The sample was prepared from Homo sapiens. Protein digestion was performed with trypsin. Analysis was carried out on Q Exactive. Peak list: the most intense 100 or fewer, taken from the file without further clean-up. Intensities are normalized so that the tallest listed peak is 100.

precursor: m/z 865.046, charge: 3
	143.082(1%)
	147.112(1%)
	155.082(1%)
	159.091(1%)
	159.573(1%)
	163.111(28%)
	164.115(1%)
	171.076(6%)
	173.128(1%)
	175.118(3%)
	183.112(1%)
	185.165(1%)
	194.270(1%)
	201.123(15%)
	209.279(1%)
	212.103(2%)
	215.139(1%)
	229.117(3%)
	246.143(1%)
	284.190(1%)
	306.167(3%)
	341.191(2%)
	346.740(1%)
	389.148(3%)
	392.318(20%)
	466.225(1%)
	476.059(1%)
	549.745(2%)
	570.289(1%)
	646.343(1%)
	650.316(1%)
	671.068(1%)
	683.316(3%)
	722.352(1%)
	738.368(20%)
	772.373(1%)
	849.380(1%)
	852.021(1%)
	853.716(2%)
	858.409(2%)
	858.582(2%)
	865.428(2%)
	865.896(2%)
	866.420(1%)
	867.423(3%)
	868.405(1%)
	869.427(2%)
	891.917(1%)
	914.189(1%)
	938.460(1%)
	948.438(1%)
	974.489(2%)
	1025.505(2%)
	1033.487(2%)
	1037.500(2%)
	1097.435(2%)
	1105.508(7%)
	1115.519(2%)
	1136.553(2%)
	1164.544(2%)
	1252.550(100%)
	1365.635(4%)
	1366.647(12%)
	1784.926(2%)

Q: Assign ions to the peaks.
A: y1 (147.11); y3 (341.19); y6 (738.37); y7 (867.42); y8 (938.46); y9++ (549.75); y11 (1252.55); y12 (1365.64); y12++ (683.32); y16++ (869.43); b2 (229.12); b3 (389.15); a2 (201.12); internal-PG (155.08); imm W (159.09)

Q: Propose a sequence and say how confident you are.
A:
1. DLC[Carbamidomethyl]GC[Carbamidomethyl]YSVSSVLPGC[Carbamidomethyl]AEPWNHGK - 99%